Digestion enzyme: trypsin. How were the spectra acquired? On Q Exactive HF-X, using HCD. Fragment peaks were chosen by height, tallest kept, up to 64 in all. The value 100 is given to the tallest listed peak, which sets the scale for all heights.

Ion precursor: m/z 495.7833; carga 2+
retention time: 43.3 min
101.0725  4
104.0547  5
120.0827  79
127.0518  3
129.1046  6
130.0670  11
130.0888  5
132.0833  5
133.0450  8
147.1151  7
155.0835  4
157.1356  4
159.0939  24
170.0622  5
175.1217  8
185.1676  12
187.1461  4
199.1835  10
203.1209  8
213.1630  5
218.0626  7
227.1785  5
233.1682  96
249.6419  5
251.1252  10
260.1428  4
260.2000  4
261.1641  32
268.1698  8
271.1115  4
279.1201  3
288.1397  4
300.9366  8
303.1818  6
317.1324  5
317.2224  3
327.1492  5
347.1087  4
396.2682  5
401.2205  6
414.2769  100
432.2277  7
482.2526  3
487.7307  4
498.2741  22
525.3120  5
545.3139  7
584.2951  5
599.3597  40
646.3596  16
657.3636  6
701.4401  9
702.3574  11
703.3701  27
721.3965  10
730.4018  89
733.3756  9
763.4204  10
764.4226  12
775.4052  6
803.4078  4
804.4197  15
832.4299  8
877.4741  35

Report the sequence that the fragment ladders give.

The precursor at m/z 495.7833, charge 2+, has a neutral mass of 989.552 Da.

The y-ion series, read from the C-terminus, with a start of 19.018 (water plus a proton):
y1 147.1151: +128.0973 = K
y2 260.2000: +113.0849 = L/I
y3 317.2224: +57.0224 = G
y4 414.2769: +97.0545 = P
y6 599.3597: +185.0828 = maybe A + N, or G + Q; order not shown
y7 730.4018: +131.0421 = M
y8 877.4741: +147.0723 = F
Going from the last y ion to the whole peptide (MH+): 113.09 = L/I

Together the steps give LFM[gap 185.0828]PGLK, with each open stretch written as its mass. Mass does not tell L from I, so L stands for either.

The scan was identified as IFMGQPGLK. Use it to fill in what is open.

The gap of 185.0828 is GQ, calculated 185.080.
Total: 989.537 Da calculated, 989.552 Da from the precursor.

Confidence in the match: 99%
Interpreted peaks: 101.07 (imm. Q), 104.05 (imm. M), 120.08 (imm. F), 129.10 (y1-H2O), 130.09 (y1-NH3), 147.12 (y1), 155.08 (int PG), 233.17 (a2), 251.13 (int FM-CO), 260.20 (y2), 261.16 (b2), 268.17 (int PGL), 279.12 (int FM), 317.13 (int MGQ), 317.22 (y3), 396.27 (y4-H2O), 414.28 (y4), 525.31 (y5-NH3), 599.36 (y6), 730.40 (y7), 877.47 (y8)